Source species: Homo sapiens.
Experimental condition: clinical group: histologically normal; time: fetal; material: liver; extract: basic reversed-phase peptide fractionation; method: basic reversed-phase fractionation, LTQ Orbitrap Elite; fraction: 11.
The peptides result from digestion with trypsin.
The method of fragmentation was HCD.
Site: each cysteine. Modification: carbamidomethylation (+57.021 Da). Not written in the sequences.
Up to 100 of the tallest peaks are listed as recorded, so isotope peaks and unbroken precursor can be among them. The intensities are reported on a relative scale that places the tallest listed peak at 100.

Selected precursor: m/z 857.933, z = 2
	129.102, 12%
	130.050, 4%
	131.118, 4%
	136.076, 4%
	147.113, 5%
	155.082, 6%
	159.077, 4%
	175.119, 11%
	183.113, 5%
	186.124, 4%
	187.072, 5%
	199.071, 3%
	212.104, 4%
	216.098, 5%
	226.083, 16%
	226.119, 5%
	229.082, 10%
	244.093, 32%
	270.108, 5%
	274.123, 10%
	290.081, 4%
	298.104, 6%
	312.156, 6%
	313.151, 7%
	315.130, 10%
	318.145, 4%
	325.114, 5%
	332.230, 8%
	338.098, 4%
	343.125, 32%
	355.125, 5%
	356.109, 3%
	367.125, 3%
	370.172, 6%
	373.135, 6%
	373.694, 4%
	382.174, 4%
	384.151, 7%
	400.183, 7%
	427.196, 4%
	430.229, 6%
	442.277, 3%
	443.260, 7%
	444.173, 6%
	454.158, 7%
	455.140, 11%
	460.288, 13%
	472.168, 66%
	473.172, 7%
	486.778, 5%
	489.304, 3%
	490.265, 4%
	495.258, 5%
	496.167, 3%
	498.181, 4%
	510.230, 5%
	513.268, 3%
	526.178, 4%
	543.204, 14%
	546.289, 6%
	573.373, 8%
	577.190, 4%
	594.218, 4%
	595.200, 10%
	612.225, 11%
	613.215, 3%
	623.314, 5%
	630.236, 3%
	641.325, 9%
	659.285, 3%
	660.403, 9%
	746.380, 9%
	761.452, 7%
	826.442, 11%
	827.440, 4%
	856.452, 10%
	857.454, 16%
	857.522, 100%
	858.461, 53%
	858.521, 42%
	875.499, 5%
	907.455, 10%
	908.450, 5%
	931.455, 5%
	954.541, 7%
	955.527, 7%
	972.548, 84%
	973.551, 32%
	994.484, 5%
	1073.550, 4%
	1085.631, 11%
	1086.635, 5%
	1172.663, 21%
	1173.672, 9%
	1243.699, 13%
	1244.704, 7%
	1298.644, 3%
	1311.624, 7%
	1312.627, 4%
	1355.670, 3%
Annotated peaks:
* 147.113 = y1
* 332.230 = y3
* 460.288 = y4
* 573.373 = y5
* 660.403 = y6
* 761.452 = y7
* 875.499 = y8
* 972.548 = y9
* 486.778 = y9^2
* 1085.631 = y10
* 1172.663 = y11
* 1243.699 = y12
* 229.082 = b2
* 343.125 = b3
* 472.168 = b4
* 543.204 = b5
* 630.236 = b6
* 129.102 = y1-H2O
* 442.277 = y4-H2O
* 443.260 = y4-NH3
* 954.541 = y9-H2O
* 955.527 = y9-NH3
* 325.114 = b3-H2O
* 454.158 = b4-H2O
* 455.140 = b4-NH3
* 526.178 = b5-NH3
* 612.225 = b6-H2O
* 613.215 = b6-NH3
* 315.130 = a3
* 444.173 = a4
* 159.077 = AS internal
* 186.124 = GK internal
* 212.104 = PN internal
* 216.098 = NT internal
* 226.083 = EN-H2O internal
* 244.093 = EN internal
* 313.151 = PNT internal
* 355.125 = ENE-H2O internal
* 373.135 = ENE internal
* 400.183 = PNTS internal
* 430.229 = TSLQ internal
* 513.268 = PNTSL internal
* 641.325 = PNTSLQ internal
* 473.172 = b4+i
* 973.551 = y9+i
* 1086.635 = y10+i
* 1173.672 = y11+i
* 1244.704 = y12+i
Call: (ac)-GENEASLPNTSLQGKK - confident
Modified residues: acetylation on the N-terminus; Bond coverage: 13 of 15; Protein: Inactive N-acetylated-alpha-linked acidic dipeptidase-like protein 2 (NAALADL2, Q58DX5); Neutral mass: 1713.851 Da; Order taken from the database: G1-E2, G14-K15